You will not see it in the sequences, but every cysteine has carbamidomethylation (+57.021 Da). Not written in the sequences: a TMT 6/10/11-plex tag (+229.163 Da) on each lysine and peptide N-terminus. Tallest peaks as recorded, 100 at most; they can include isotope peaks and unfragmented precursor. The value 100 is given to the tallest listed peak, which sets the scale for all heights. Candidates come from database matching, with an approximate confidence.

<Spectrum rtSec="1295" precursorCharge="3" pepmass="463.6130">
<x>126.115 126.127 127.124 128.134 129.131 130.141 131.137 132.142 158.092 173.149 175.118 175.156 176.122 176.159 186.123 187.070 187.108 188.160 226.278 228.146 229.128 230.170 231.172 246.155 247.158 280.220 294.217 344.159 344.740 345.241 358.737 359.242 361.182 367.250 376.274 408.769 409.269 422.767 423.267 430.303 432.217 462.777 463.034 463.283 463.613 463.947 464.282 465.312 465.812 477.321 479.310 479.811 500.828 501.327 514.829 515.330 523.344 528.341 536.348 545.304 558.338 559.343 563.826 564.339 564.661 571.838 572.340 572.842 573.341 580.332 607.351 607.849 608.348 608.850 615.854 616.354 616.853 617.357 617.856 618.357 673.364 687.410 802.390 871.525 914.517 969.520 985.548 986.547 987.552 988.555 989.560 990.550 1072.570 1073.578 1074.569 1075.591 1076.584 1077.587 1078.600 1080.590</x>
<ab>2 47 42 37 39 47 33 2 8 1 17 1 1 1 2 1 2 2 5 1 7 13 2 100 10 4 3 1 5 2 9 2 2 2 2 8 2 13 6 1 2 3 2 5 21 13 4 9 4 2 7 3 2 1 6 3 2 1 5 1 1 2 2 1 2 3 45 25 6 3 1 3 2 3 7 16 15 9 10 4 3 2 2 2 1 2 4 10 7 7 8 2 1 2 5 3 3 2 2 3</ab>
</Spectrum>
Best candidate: KEQLADAR
Estimated confidence: 99%
Not ruled out: none found
Precursor error: -1.2 ppm
Bond coverage: 7 of 7
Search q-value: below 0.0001
Source protein: DNA topoisomerase 1 (TOP1, P11387)
Position in protein: 655-662
Measured neutral mass: 1387.817 Da
Order not fixed by the main ion series: none
Marked peaks:
- reporter ion, 126.115
- reporter ion, 126.127
- reporter ion, 127.124
- reporter ion, 128.134
- reporter ion, 129.131
- reporter ion, 130.141
- reporter ion, 131.137
- reporter ion isotope, 132.142
- y1-17, 158.092
- y1, 175.118
- y1 isotope, 176.122
- AD internal, 187.070
- y2-18, 228.146
- y2-17, 229.128
- tag ion, 230.170
- tag ion isotope, 231.172
- y2, 246.155
- y2 isotope, 247.158
- b1(2+), 294.217
- y3-17, 344.159
- b2(2+), 358.737
- b2(2+) isotope, 359.242
- y3, 361.182
- b3(2+), 422.767
- b3(2+) isotope, 423.267
- y4, 432.217
- precursor(3+), 463.613
- precursor(3+) isotope, 463.947
- precursor(3+) 2nd isotope, 464.282
- b4(2+), 479.310
- b4(2+) isotope, 479.811
- b5(2+), 514.829
- b5(2+) isotope, 515.330
- y5, 545.304
- b6-17(2+), 563.826
- b6(2+), 572.340
- b6(2+) isotope, 572.842
- b6(2+) 2nd isotope, 573.341
- b7(2+), 607.849
- b7(2+) isotope, 608.348
- b7(2+) 2nd isotope, 608.850
- y6, 673.364
- y7, 802.390

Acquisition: The sample comes from Homo sapiens. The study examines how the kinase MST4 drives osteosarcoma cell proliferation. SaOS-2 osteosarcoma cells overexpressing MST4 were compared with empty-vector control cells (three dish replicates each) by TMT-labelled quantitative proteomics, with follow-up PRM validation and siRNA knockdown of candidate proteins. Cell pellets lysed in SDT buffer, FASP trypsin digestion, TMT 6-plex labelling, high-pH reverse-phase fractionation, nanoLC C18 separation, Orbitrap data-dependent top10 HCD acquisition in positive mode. Sample details: strain: SaOS-2; material: osteosarcoma cells; tmt mix: MST4 overexpression and empty vector control, three replicates each. Protease used: trypsin. Measured on Orbitrap Fusion (HCD).